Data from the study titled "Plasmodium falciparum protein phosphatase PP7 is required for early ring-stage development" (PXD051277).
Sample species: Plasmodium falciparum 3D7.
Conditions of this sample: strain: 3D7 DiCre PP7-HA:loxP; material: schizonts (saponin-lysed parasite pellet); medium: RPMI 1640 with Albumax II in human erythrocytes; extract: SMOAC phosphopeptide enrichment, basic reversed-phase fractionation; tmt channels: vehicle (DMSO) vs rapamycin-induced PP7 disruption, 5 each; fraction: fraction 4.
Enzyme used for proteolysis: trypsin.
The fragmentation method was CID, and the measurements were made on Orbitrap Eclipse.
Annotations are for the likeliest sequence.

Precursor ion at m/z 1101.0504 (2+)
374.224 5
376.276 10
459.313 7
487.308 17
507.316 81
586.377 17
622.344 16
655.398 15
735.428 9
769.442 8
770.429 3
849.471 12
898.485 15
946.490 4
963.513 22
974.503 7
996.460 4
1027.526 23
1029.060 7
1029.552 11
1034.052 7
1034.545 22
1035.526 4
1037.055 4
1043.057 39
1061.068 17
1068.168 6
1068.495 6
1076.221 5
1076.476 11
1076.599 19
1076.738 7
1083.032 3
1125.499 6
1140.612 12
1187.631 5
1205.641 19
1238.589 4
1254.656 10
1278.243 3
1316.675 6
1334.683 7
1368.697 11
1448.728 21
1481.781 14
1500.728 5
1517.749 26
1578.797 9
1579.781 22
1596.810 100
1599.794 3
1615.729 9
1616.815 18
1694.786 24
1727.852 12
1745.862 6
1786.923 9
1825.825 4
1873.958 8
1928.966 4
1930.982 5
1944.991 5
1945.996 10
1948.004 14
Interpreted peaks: 374.224 b2; 376.276 y1; 459.313 a3; 487.308 b3; 507.316 y2; 586.377 b4; 622.344 y3; 655.398 b5-H3PO4; 735.428 y4; 769.442 b6-H3PO4; 849.471 y5; 898.485 b7-H3PO4; 946.490 y6-NH3; 963.513 y6; 996.460 b7; 1027.526 b8-H3PO4; 1076.599 y7; 1125.499 b8; 1140.612 b9-H3PO4; 1187.631 y8-H2O; 1205.641 y8; 1238.589 b9; 1254.656 b10-H3PO4; 1316.675 y9-H2O; 1334.683 y9; 1368.697 b11-H3PO4; 1448.728 y10; 1481.781 b12-H3PO4; 1517.749 y11-H3PO4; 1596.810 b13-H3PO4; 1615.729 y11; 1616.815 y12-H3PO4; 1694.786 b13; 1727.852 b14-H3PO4; 1786.923 y14-H3PO4; 1825.825 b14
Call: (tmt)-SGLVS(ph)NEELNNLDMK(tmt) [high]
Chemical formula: C84[13C]8H156N21[15N]2O34PS; Calculated monoisotopic mass: 2200.0852 Da; Precursor mass error: +0.5 ppm; Protein: AP2 domain transcription factor, putative (PF3D7_1107800, Q8IIS4); Protein positions: 110-124; Precursor neutral mass: 2200.086 Da